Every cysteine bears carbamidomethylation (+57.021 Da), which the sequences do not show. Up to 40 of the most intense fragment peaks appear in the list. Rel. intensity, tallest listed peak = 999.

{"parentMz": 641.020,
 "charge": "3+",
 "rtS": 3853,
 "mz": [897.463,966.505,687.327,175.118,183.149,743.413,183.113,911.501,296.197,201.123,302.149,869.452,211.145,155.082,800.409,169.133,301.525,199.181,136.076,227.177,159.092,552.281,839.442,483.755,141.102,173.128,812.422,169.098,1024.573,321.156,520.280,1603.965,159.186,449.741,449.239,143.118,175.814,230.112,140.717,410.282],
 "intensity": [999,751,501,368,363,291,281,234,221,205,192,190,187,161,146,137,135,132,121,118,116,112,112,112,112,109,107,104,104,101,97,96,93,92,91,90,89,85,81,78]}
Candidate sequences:
1. KLLEQMPAIPLWYYR	fairly high
Mods: none
Intensity explained: 55%
Cleavages seen: 6 of 14
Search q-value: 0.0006
Precursor neutral mass: 1920.038 Da
Ion assignments:
175.118	y1
687.327	y4
800.409	y5
897.463	y6
449.239	y6(2+)
743.413	b6
911.501	b8
321.156	y2-NH3
169.133	b3-H2O(2+)
141.102	int(PA-CO)
169.098	int(PA)
183.149	int(IP-CO)
199.181	int(LL-CO)
211.145	int(IP)
227.177	int(LL)
136.076	Imm-Y
159.092	Imm-W
449.741	y6(2+)+i

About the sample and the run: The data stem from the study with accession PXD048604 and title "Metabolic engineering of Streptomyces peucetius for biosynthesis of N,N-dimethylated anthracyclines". Organism: Streptomyces peucetius subsp. caesius. Protease for the digest: trypsin. How were the spectra acquired? On Q Exactive HF, using HCD.